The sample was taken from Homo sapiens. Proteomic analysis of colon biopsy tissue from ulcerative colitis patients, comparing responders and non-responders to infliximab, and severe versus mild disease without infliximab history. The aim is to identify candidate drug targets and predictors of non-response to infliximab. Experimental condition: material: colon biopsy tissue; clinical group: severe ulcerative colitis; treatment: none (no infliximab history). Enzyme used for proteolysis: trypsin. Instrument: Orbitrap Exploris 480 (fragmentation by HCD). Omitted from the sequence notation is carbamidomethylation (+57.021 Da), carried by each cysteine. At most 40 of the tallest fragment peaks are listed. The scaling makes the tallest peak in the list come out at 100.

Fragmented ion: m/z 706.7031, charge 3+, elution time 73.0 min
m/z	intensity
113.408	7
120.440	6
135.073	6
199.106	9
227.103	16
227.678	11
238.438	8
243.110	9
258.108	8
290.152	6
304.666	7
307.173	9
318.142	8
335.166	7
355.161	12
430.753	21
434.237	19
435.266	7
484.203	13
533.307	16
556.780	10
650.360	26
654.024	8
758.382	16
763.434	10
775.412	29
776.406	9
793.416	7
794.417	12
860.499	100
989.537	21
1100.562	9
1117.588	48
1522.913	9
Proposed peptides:
1. K[Carbamyl]YVVQNPEQEPLSQFLR, probability 70%
2. [Carbamyl]-KYVVQNPEQEPLSQFLR, probability 20%
Positional isomers that this scan does not fully resolve.
Protein: Protein POF1B (POF1B, Q8WVV4)
Organism: Homo sapiens
Neutral mass: 2117.087 Da
Annotated peaks for the leading candidate: 435.266 y3+, 650.360 y5+, 763.434 y6+, 860.499 y7+, 430.753 y7++, 989.537 y8+, 1117.588 y9+, 793.416 y13++, 335.166 b2+, 434.237 b3+, 533.307 b4+, 775.412 b6+, 1100.562 y9-NH3+, 318.142 b2-NH3+, 758.382 b6-NH3+, 556.780 b9-NH3++, 307.173 a2+, 199.106 internal-PE-CO, 227.103 internal-PE, 243.110 internal-QN, 258.108 internal-EQ, 355.161 internal-PEQ, 484.203 internal-PEQE